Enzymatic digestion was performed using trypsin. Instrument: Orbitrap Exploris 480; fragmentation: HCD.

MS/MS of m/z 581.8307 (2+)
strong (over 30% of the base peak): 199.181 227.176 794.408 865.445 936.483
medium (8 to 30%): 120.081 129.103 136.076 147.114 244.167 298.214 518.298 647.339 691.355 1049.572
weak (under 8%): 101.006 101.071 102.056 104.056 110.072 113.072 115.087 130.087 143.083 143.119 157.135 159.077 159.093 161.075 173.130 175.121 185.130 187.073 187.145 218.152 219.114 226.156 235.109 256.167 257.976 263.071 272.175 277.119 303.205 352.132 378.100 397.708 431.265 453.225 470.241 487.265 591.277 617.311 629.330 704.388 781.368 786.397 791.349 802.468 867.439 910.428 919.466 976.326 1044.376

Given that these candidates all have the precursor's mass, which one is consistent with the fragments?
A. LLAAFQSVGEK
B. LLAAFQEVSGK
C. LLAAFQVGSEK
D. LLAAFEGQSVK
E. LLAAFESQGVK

Option E.

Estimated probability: 0.99
Annotated peaks: 101.071 = imm Q; 102.056 = imm E; 115.087 = int AA-28; 120.081 = imm F; 129.103 = y1-18; 130.087 = y1-17; 143.083 = int AA; 147.114 = y1; 157.135 = int LA-28; 185.130 = int LA; 199.181 = a2; 219.114 = int AF; 227.176 = b2; 256.167 = int LAA; 277.119 = int FE; 298.214 = b3; 303.205 = y3; 397.708 = y7^2; 431.265 = y4; 518.298 = y5; 629.330 = y6-18; 647.339 = y6; 794.408 = y7; 865.445 = y8; 936.483 = y9; 1049.572 = y10